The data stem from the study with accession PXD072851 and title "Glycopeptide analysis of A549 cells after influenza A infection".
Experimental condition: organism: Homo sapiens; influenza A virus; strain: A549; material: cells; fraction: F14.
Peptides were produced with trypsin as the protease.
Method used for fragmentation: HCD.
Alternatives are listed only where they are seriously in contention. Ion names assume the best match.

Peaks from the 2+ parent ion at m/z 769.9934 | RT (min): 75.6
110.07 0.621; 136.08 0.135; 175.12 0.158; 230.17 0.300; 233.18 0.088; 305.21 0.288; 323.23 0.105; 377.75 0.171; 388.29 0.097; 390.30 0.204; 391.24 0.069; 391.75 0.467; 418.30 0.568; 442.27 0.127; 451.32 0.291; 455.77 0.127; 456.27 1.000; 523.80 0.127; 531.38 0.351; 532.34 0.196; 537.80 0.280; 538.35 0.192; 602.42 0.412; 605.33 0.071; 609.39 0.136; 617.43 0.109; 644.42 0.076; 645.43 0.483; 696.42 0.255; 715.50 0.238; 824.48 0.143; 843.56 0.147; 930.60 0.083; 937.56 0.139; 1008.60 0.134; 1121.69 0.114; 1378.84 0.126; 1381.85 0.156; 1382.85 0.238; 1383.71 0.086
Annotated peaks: 305.21 = tag ion; 390.30 = a(1)+; 418.30 = b(1)+; 451.32 = y(1)+; 531.38 = b(2)+; 538.35 = y(2)+; 602.42 = b(3)+; 609.39 = y(3)+; 696.42 = y(4)+; 715.50 = b(4)+; 824.48 = y(5)+; 843.56 = b(5)+; 930.60 = b(6)+; 937.56 = y(6)+; 1008.60 = y(7)+; 1121.69 = y(8)+
Plausible peptides:
  [TMTpro]-LLALQSASK[TMTpro] | very strong
Mods: a TMTpro tag on the N-terminus and a TMTpro tag on K9
Elemental formula: C57[13C]14H125N13[15N]4O19
Calculated monoisotopic mass: 1537.9689 Da
Mass error: +2.2 ppm
Intensity explained: 41%
Backbone bonds with an ion: 8 of 8
Precursor neutral mass: 1537.972 Da